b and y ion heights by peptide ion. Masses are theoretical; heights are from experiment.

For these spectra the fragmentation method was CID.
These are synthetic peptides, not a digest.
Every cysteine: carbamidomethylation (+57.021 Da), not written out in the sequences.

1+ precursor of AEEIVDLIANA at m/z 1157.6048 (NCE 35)
443.214 1 b4
542.282 2 b5
616.330 3 y6
657.309 4 b6
715.398 2 y7
770.393 43 b7
883.477 100 b8
954.514 70 b9
957.525 2 y9
1068.557 37 b10

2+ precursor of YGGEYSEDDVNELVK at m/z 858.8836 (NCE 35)
278.114 4 b3
359.265 6 y3
407.156 15 b4
408.727 2 y7(2+)
488.308 6 y4
530.761 2 y9(2+)
570.219 17 b5
574.278 4 y10(2+)
602.351 25 y5
655.809 6 y11(2+)
657.251 6 b6
701.419 21 y6
720.330 6 y12(2+)
748.841 9 y13(2+)
777.352 8 y14(2+)
786.294 11 b7
816.446 34 y7
901.321 11 b8
931.473 43 y8
1016.348 11 b9
1060.516 32 y9
1115.416 13 b10
1147.548 100 y10
1229.459 4 b11
1310.611 47 y11
1358.502 11 b12
1439.654 6 y12
1471.586 8 b13
1570.654 19 b14

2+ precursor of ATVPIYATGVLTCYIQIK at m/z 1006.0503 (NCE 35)
388.255 7 y3
482.297 2 b5
501.340 7 y4
569.320 2 y9(2+)
597.831 1 y10(2+)
645.361 3 b6
648.355 5 y11(2+)
664.403 8 y5
716.398 4 b7
765.405 10 y13(2+)
817.445 4 b8
821.947 4 y14(2+)
824.433 17 y6
870.474 100 y15(2+)
874.467 9 b9
920.008 14 y16(2+)
925.481 41 y7
970.532 13 y17(2+)
973.535 54 b10
1038.565 38 y8
1086.619 6 b11
1137.634 16 y9
1187.667 5 b12
1194.655 33 y10
1295.703 24 y11
1347.698 2 b13
1366.740 21 y12
1510.761 3 b14
1529.803 11 y13
1623.845 4 b15
1739.940 3 y15
1751.904 3 b16
1839.008 2 y16
1864.988 4 b17

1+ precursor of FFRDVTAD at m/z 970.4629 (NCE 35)
295.144 2 b2
451.245 10 b3
566.272 32 b4
665.341 10 b5
676.326 12 y6
766.388 5 b6
823.394 4 y7
837.425 100 b7

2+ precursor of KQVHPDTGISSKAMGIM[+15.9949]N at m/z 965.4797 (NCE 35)
356.229 4 b3
393.180 8 y3
450.202 4 y4
493.288 56 b4
581.242 8 y5
590.341 4 b5
652.279 12 y6
675.362 8 b13(2+)
705.368 60 b6
719.339 4 y14(2+)
740.882 20 b14(2+)
769.393 12 b15(2+)
780.374 12 y7
787.869 12 y15(2+)
806.416 8 b7
825.935 92 b16(2+)
837.403 16 y16(2+)
863.437 4 b8
867.406 60 y8
899.453 100 b17(2+)
901.432 28 y17(2+)
954.438 8 y9
976.521 24 b9
1063.553 16 b10
1124.544 12 y11
1150.585 8 b11
1225.592 48 y12
1278.680 36 b12
1349.717 20 b13
1437.671 92 y14
1480.758 28 b14
1574.730 16 y15
1650.863 8 b16

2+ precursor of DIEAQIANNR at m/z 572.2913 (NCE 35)
175.119 2 y1
229.118 18 b2
289.162 17 y2
358.161 22 b3
393.714 1 y7(2+)
403.205 71 y3
429.198 28 b4
458.236 37 y8(2+)
474.242 100 y4
514.778 1 y9(2+)
557.257 33 b5
587.326 49 y5
670.341 71 b6
715.385 41 y6
741.378 57 b7
786.422 38 y7
855.421 16 b8
915.464 30 y8
969.464 6 b9

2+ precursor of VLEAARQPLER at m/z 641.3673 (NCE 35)
213.160 7 b2
304.162 4 y2
342.202 5 b3
399.733 2 y6(2+)
413.239 4 b4
417.246 2 y3
435.251 4 y7(2+)
470.770 100 y8(2+)
484.277 3 b5
514.298 39 y4
535.291 10 y9(2+)
554.311 1 b10(2+)
591.833 5 y10(2+)
768.436 24 b7
798.458 1 y6
865.489 1 b8
869.495 1 y7
978.573 15 b9
1107.616 65 b10

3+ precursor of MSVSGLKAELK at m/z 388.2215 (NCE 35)
219.080 5 b2
260.197 15 y2
379.742 3 y7(2+)
423.258 4 y8(2+)
452.234 4 b9(2+)
460.277 2 y4
472.792 35 y9(2+)
516.308 100 y10(2+)